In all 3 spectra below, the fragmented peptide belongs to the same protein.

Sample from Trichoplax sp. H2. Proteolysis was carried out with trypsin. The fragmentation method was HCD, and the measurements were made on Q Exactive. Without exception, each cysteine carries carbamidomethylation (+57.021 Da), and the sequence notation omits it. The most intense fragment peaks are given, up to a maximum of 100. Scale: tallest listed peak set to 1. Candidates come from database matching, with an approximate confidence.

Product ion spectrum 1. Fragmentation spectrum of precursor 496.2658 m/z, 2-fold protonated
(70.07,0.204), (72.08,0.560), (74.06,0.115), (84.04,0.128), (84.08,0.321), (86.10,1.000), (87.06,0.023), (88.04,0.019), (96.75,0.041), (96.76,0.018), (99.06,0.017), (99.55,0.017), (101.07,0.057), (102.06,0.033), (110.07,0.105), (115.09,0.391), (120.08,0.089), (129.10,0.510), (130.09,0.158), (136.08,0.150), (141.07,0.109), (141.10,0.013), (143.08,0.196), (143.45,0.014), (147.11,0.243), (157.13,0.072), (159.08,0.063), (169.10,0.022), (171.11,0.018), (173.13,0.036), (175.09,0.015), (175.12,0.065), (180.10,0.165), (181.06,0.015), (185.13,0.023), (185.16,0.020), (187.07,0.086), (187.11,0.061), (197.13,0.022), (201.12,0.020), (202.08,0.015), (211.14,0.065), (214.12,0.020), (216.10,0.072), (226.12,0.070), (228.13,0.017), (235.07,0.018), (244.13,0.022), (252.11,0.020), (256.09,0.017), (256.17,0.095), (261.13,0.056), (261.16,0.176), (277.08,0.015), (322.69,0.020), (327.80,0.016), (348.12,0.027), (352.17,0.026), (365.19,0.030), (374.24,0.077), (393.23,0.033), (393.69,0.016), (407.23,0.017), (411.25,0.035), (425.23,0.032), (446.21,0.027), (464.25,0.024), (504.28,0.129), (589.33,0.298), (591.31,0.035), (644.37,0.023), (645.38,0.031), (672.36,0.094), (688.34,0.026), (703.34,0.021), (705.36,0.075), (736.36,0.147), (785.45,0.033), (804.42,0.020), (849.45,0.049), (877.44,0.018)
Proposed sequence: AALM[Oxidation]SQLNK
Confidence in the match: secure
Other candidates: n/a
Annotated peaks:
  84.04 immonium Q-NH3
  84.08 immonium K-NH3
  86.10 immonium L/I
  87.06 immonium N
  101.07 immonium Q
  115.09 a2
  129.10 y1-H2O
  130.09 y1-NH3
  143.08 b2
  147.11 y1
  244.13 y2-NH3
  256.17 b3
  261.16 y2
  374.24 y3
  393.23 y7-CH4SO^2+
  425.23 y7^2+
  589.33 y5
  672.36 y6-CH4SO
  736.36 y6
  785.45 y7-CH4SO
  849.45 y7

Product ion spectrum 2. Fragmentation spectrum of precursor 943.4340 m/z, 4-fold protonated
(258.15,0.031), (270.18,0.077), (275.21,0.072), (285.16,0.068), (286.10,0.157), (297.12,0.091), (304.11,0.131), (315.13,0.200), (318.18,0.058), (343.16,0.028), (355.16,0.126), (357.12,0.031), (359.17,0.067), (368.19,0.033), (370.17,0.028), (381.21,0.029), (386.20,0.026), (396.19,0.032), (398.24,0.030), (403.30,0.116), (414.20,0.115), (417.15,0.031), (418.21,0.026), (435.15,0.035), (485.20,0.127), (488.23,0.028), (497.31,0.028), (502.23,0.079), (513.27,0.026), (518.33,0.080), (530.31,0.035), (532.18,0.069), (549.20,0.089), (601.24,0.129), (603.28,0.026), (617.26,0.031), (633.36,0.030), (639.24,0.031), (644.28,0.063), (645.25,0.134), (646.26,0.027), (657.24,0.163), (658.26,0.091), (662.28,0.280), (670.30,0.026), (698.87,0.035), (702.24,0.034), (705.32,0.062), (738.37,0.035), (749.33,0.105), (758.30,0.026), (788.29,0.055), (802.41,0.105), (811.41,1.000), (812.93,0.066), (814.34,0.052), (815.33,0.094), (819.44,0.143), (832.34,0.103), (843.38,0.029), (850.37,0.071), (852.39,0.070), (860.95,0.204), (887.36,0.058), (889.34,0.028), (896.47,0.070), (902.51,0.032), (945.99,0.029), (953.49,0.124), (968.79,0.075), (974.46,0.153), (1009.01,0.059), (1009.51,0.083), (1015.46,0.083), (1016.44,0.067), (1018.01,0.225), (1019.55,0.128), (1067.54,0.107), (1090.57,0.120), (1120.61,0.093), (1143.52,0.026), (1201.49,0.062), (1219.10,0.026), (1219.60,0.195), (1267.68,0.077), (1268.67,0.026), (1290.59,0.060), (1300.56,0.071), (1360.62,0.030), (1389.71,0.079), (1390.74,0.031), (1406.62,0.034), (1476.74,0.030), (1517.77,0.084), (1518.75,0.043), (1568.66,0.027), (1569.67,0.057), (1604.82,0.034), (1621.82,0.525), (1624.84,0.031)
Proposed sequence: SSEMNISTPTGNDGDMVENAVPEQFTTVWDDKKK
Confidence in the match: secure
Other candidates: n/a
Annotated peaks:
  275.21 y2
  285.16 internal NAV
  286.10 b3-H2O
  297.12 internal ENA-H2O
  304.11 b3
  315.13 internal ENA
  343.16 internal VEN
  355.16 internal PEQ
  359.17 internal MNI
  370.17 internal PTGN
  403.30 y3
  414.20 internal VENA
  417.15 b4-H2O
  435.15 b4
  485.20 internal PTGND
  502.23 internal PEQF
  518.33 y4
  532.18 b5-NH3
  549.20 b5
  603.28 internal PEQFT
  633.36 y5
  644.28 b6-H2O
  645.25 b6-NH3
  662.28 b6
  749.33 b7
  802.41 y6-NH3
  811.41 y13^2+
  819.44 y6
  832.34 b8-H2O
  850.37 b8
  860.95 y14^2+
  896.47 y15^2+
  953.49 y16^2+
  974.46 y26^3+
  1009.01 y17-H2O^2+
  1009.51 y17-NH3^2+
  1018.01 y17^2+
  1019.55 y8
  1067.54 y18^2+
  1120.61 y9
  1201.49 b12-H2O
  1219.10 y21^2+
  1267.68 y10
  1604.82 y13-NH3
  1621.82 y13

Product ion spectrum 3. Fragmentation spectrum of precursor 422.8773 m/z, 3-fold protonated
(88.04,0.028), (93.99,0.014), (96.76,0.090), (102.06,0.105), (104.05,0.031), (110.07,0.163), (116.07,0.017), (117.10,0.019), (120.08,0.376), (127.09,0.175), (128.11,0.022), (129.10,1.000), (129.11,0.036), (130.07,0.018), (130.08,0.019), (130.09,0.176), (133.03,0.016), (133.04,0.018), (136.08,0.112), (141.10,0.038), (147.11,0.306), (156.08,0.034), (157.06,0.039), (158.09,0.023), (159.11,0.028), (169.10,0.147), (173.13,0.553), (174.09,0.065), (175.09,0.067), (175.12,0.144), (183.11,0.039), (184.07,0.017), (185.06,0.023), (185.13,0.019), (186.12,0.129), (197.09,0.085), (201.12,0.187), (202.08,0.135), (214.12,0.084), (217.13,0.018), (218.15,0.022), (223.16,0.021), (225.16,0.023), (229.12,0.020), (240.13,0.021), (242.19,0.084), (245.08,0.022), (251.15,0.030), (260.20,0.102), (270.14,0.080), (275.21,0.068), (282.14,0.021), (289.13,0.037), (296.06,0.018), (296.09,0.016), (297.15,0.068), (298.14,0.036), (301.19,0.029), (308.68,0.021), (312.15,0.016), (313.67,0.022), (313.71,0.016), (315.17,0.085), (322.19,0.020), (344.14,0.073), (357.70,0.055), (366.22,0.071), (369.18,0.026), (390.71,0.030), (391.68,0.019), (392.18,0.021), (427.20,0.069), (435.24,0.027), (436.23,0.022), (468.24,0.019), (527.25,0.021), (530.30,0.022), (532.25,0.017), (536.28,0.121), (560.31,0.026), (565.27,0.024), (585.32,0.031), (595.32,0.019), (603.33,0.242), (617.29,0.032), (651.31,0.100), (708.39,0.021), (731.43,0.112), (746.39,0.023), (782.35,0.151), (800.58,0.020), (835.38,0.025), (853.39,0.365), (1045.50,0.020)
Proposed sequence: VNSIAMDTCKK
Confidence in the match: secure
Other candidates: n/a
Annotated peaks:
  88.04 immonium D
  104.05 immonium M
  129.10 y1-H2O
  130.09 y1-NH3
  133.04 immonium C(cam)
  147.11 y1
  186.12 a2
  197.09 b2-NH3
  214.12 b2
  275.21 y2
  297.15 internal NSI-H2O
  315.17 internal NSI
  391.68 y6^2+
  427.20 y7^2+
  435.24 y3
  468.24 b5-NH3
  527.25 y9^2+
  536.28 y4
  651.31 y5
  782.35 y6
  835.38 y7-H2O
  853.39 y7

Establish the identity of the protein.
C-CAP/cofactor C-like domain-containing protein (TRIADDRAFT_63338, B3S128, Trichoplax adhaerens).

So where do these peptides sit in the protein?
AALMSQLNK (220-228), VNSIAMDTCKK (330-340), SSEMNISTPTGNDGDMVENAVPEQFTTVWDDKKK (397-430).

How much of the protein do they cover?
A total of 54 of 441 residues (12%).